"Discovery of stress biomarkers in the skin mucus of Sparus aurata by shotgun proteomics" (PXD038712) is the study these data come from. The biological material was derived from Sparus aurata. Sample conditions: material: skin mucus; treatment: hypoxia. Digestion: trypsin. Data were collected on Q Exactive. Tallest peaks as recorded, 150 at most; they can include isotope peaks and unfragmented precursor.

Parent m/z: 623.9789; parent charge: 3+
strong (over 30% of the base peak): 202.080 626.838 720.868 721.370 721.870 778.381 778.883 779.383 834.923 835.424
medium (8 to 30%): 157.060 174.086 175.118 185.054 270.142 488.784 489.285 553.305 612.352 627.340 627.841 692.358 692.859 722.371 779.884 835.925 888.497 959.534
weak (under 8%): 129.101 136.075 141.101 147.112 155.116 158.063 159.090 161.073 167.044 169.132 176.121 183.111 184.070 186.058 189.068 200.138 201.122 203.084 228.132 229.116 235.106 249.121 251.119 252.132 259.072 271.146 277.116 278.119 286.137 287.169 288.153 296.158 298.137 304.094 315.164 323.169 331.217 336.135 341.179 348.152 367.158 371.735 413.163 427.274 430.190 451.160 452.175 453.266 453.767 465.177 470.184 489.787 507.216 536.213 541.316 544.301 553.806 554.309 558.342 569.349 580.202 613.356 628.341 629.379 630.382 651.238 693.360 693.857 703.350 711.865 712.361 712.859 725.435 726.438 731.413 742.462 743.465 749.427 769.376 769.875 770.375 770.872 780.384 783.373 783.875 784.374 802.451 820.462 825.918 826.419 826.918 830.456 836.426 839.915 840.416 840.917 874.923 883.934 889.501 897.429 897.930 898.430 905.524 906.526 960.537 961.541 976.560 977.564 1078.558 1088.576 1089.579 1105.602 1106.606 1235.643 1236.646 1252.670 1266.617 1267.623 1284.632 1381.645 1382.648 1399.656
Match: SNIDGMFEAYIANLRR (prob. 0.99)
Elemental formula: C81H128N24O25S; Theoretical neutral mass: 1868.9203 Da; Precursor error: -2.9 ppm; Measured neutral mass: 1868.915 Da; Order not shown by the fragments: S1-N2, N13-L14
Marked peaks: 720.868 -> y12^2+, 202.080 -> b2, 778.381 -> y13^2+, 721.370 -> y12^2+ M+1, 778.883 -> y13^2+ M+1, 721.870 -> y12^2+ M+2, 779.383 -> y13^2+ M+2, 834.923 -> y14^2+, 835.424 -> y14^2+ M+1, 626.838 -> y10^2+, 627.340 -> y10^2+ M+1, 175.118 -> y1, 835.925 -> y14^2+ M+2, 185.054 -> b2-NH3, 488.784 -> y8^2+, 779.884 -> y13^2+ M+3, 722.371 -> y12^2+ M+3, 612.352 -> y5-NH3, 174.086 -> a2, 692.358 -> y11^2+, 553.305 -> y9^2+, 692.859 -> y11^2+ M+1, 489.285 -> y8^2+ M+1, 627.841 -> y10^2+ M+2, 959.534 -> y8-NH3, 888.497 -> y7-NH3, 725.435 -> y6-NH3, 769.875 -> y13-NH3^2+, 304.094 -> DGM internal, 836.426 -> y14^2+ M+3, 277.116 -> FE internal, 203.084 -> b2 M+1, 553.806 -> y9^2+ M+1, 200.138 -> NI-CO internal, 769.376 -> y13-H2O^2+, 201.122 -> ID-CO internal, 298.137 -> b3-NH3, 286.137 -> IDG internal, 770.375 -> y13-NH3^2+ M+1, 348.152 -> FEA internal, 1088.576 -> y9-NH3, 629.379 -> y5, 960.537 -> y8-NH3 M+1, 136.075 -> imm. Y, 693.360 -> y11^2+ M+2, 889.501 -> y7-NH3 M+1, 541.316 -> y4-NH3, 315.164 -> b3, 976.560 -> y8, 905.524 -> y7, 742.462 -> y6, 229.116 -> ID internal, 453.266 -> y7^2+, 413.163 -> b4-NH3, 613.356 -> y5-NH3 M+1, 1235.643 -> y10-NH3, 726.438 -> y6-NH3 M+1, 826.419 -> y14-H2O^2+ M+1, 249.121 -> FE-CO internal, 1089.579 -> y9-NH3 M+1, 470.184 -> b5-NH3, 184.070 -> b2-H2O, 825.918 -> y14-H2O^2+, 336.135 -> GMF internal, 489.787 -> y8^2+ M+2, 712.361 -> y12-NH3^2+, 770.872 -> y13-NH3^2+ M+2, 287.169 -> a3, 1105.602 -> y9, 1236.646 -> y10-NH3 M+1, 228.132 -> NI internal, 826.918 -> y14-H2O^2+ M+2, 189.068 -> GM internal, 977.564 -> y8 M+1, 554.309 -> y9^2+ M+2, 558.342 -> y4, 628.341 -> y10^2+ M+3, 711.865 -> y12-H2O^2+, 161.073 -> GM-CO internal, 712.859 -> y12-NH3^2+ M+1, 630.382 -> y5 M+1, 906.526 -> y7 M+1, 235.106 -> AY internal, 743.465 -> y6 M+1, 453.767 -> y7^2+ M+1, 961.541 -> y8-NH3 M+2, 371.735 -> y6^2+, 186.058 -> b2-NH3 M+1, 430.190 -> b4, 176.121 -> y1 M+1, 1106.606 -> y9 M+1, 465.177 -> GMFE internal, 427.274 -> y3-NH3, 544.301 -> y9-H2O^2+, 1252.670 -> y10, 331.217 -> y2, 693.857 -> y11^2+ M+3, 451.160 -> DGMF internal, 278.119 -> FE internal M+1